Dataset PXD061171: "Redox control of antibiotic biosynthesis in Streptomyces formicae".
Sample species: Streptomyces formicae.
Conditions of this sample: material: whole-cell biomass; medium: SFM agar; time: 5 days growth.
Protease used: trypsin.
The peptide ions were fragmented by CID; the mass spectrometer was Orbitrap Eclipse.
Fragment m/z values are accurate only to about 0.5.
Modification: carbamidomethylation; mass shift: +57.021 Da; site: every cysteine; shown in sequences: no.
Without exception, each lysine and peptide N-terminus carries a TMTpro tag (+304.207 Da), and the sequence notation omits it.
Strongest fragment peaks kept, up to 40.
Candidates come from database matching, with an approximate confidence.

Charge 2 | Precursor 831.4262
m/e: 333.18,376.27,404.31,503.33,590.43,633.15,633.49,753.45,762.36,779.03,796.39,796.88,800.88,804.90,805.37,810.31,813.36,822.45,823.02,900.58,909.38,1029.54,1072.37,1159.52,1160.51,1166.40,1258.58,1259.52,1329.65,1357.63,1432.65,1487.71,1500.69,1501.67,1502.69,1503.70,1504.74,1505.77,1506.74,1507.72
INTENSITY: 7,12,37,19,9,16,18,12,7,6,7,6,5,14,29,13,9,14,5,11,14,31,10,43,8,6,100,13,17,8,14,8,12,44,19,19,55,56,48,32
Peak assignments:
333.18 y3
633.15 y6
762.36 y7
909.38 y8
1072.37 y9
1159.52 y10
1258.58 y11
404.31 b1
503.33 b2
590.43 b3
753.45 b4
900.58 b5
1029.54 b6
1329.65 b9
1487.71 b11
376.27 a1
822.45 parent-H2O++
1160.51 y10 13C
1259.52 y11 13C
Best candidate: VVSYFEGNESAR, confident
Molecular formula: C67[13C]7H113N17[15N]2O24
Monoisotopic mass: 1660.8381 Da
Matched intensity: 48%
Bond coverage: 8 of 11
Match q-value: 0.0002
Protein match: Ribosomal RNA small subunit methyltransferase I (rsmI, A0A291Q9S1)
Location: 61-72
Neutral mass: 1660.838 Da
Order not shown by the fragments: G7-E9, S10-A11